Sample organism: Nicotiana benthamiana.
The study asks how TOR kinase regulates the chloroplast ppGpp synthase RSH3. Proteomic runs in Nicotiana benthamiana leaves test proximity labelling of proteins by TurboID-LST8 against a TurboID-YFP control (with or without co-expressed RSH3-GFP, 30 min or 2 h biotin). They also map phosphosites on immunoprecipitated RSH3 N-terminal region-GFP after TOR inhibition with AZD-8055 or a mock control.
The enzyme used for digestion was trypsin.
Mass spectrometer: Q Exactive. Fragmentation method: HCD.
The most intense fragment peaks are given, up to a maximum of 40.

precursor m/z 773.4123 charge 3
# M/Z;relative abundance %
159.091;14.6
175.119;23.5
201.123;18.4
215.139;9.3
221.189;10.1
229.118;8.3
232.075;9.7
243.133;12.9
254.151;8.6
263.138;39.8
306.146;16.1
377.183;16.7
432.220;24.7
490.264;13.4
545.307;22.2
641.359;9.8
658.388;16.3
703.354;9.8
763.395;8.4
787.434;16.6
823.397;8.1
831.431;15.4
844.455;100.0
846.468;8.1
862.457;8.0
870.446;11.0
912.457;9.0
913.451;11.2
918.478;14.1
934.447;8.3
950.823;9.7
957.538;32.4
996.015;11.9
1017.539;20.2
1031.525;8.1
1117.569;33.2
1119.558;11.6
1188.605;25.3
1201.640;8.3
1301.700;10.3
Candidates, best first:
1. AAYALSQGVGVIAC(+57.02)IGELLQER [0.99]
Mods: carbamidomethylation on C14; Formula: C101H168N28O32S; Monoisotopic mass: 2317.2100 Da; Cleavages seen: 14 of 21; Precursor neutral mass: 2317.215 Da; Order taken from the database: A1-Y3, S6-G10, Q20-E21
What each peak is: 175.12 [y(1)+] | 201.12 [internal LS] | 215.14 [internal EL-CO] | 232.08 [internal AC(+57.02)] | 243.13 [internal EL] | 306.15 [b(3)+] | 377.18 [b(4)+] | 432.22 [y(3)+] | 490.26 [b(5)+] | 545.31 [y(4)+] | 641.36 [y(5)-NH3+] | 658.39 [y(5)+] | 787.43 [y(6)+] | 844.46 [y(7)+] | 862.46 [y(16)-H2O++] | 918.48 [b(10)+] | 957.54 [y(8)+] | 1017.54 [b(11)+] | 1117.57 [y(9)+] | 1188.61 [y(10)+] | 1301.70 [y(11)+]